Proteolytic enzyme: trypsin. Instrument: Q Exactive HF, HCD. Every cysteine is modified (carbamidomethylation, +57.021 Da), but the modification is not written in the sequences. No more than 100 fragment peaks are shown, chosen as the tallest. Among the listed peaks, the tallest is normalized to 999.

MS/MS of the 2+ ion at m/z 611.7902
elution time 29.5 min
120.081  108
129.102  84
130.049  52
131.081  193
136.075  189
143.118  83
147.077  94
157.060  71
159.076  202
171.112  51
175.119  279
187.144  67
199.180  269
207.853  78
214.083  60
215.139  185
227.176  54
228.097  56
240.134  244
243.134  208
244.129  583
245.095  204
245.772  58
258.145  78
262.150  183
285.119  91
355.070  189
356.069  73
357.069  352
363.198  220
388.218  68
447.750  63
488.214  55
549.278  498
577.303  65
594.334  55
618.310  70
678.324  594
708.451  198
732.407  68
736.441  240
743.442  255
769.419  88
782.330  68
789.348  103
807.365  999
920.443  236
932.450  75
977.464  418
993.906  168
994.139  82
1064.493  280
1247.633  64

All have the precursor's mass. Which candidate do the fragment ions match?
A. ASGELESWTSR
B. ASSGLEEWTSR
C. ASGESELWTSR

Which one? B, ASSGLEEWTSR.

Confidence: 0.99
Matched peaks: 131.081 [a2] | 143.118 [internal GL-CO] | 159.076 [b2] | 171.112 [internal GL] | 175.119 [y1] | 215.139 [internal LE-CO] | 228.097 [b3-H2O] | 240.134 [internal SGL-H2O] | 243.134 [internal LE] | 258.145 [internal SGL] | 262.150 [y2] | 285.119 [b4-H2O] | 363.198 [y3] | 549.278 [y4] | 678.324 [y5] | 789.348 [y6-H2O] | 807.365 [y6] | 920.443 [y7] | 977.464 [y8] | 1064.493 [y9]